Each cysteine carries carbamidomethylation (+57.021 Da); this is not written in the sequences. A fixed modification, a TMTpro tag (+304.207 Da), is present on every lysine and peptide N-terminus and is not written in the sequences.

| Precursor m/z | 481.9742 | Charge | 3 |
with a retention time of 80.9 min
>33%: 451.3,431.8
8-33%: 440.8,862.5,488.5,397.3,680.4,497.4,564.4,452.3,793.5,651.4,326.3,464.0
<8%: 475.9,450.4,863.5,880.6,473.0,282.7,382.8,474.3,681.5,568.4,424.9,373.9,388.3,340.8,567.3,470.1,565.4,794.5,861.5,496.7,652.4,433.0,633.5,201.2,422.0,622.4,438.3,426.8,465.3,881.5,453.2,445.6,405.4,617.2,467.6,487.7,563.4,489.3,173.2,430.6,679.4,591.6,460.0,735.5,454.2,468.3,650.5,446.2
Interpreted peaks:
y1 +K: 451.3
y2 +L: 564.4
y2 2+: 282.7
y3 +S: 651.4
y3 2+: 326.3
y4 2+ +L: 382.8
b2 +DF: 567.3
b3 +L: 680.4
b4 +L: 793.5
b4 2+: 397.3
b5 +S: 880.6
b5 2+: 440.8
b6 2+ +L: 497.4
y3-H2O: 633.5
b4-H2O 2+: 388.3
b5-H2O: 862.5
b5-H2O 2+: 431.8
b6-H2O 2+: 488.5
y1 13C: 452.3
y2 13C: 565.4
b3 13C: 681.5
b4 13C: 794.5
b5-H2O 13C: 863.5
b5 13C: 881.5
Possible sequences: {"DFLLSLK": "high, 99%"}
Mods: only the fixed ones; Molecular formula: C56[13C]14H116N10[15N]4O17; Theoretical neutral mass: 1442.8994 Da; Explained intensity: 81%; Cleavages seen: 5 of 6; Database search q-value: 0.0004; Source protein: Kinectin (KTN1, Q86UP2); Location: 286-292; Organism: Homo sapiens; Observed mass: 1442.901 Da

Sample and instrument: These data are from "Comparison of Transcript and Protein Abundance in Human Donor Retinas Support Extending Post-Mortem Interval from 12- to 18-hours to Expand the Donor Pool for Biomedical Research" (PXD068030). The sample derives from Homo sapiens. Sample details: material: retina (macular punch inferior to fovea); mixed in multiplex: post-mortem interval 12 h and 18 h, 7 donors; fraction: high pH fraction 34% acetonitrile. The proteins had been digested by trypsin. Instrument = Orbitrap Eclipse; fragmentation = CID. Expect fragment mass errors of up to 0.5 m/z.